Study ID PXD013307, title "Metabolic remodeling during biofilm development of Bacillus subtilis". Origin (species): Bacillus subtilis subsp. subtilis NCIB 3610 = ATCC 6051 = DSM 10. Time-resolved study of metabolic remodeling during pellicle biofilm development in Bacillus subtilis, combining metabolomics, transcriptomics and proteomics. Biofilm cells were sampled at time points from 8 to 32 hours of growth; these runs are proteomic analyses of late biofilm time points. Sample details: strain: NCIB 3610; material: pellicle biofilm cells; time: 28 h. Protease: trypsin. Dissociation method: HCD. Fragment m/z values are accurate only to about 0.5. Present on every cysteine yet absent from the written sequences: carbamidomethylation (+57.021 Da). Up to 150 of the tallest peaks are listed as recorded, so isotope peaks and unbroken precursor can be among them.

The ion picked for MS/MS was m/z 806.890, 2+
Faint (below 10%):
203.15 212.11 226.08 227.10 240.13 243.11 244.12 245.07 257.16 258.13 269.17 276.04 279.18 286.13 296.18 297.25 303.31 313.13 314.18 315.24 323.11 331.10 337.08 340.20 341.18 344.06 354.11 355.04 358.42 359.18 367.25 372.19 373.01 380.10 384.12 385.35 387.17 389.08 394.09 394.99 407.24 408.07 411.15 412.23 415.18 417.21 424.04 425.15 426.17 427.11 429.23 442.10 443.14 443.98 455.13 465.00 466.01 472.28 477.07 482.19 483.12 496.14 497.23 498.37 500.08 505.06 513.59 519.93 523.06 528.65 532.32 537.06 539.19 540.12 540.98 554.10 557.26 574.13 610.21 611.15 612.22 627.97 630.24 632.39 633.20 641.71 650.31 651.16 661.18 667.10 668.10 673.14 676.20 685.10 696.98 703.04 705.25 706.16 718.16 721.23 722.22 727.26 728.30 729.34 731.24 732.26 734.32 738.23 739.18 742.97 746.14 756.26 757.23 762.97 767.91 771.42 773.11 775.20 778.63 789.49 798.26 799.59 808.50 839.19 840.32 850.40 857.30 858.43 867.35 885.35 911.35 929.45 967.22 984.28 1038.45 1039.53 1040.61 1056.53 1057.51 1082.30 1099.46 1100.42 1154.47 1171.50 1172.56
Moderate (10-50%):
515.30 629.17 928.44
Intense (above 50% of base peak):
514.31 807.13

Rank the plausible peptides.
GAGQQDQAEVDPNKR, probability 99%

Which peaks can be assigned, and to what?
296.18 = b4-H2O | 303.31 = y2 | 314.18 = b4 | 425.15 = b5-NH3 | 426.17 = b5-NH3 iso1 | 442.10 = b5 | 497.23 = y4-NH3 | 498.37 = y4-NH3 iso1 | 514.31 = y4 | 515.30 = y4 iso1 | 539.19 = b6-H2O | 540.12 = b6-NH3 | 540.98 = b6-NH3 iso1 | 557.26 = b6 | 612.22 = y5-NH3 | 629.17 = y5 | 630.24 = y5 iso1 | 685.10 = b7 | 728.30 = y6 | 729.34 = y6 iso1 | 739.18 = b8-NH3 | 742.97 = y13++ | 756.26 = b8 | 857.30 = y7 | 858.43 = y7 iso1 | 885.35 = b9 | 928.44 = y8 | 929.45 = y8 iso1 | 984.28 = b10 | 1038.45 = y9-H2O | 1039.53 = y9-NH3 | 1040.61 = y9-NH3 iso1 | 1056.53 = y9 | 1057.51 = y9 iso1 | 1099.46 = b11 | 1100.42 = b11 iso1 | 1171.50 = y10 | 1172.56 = y10 iso1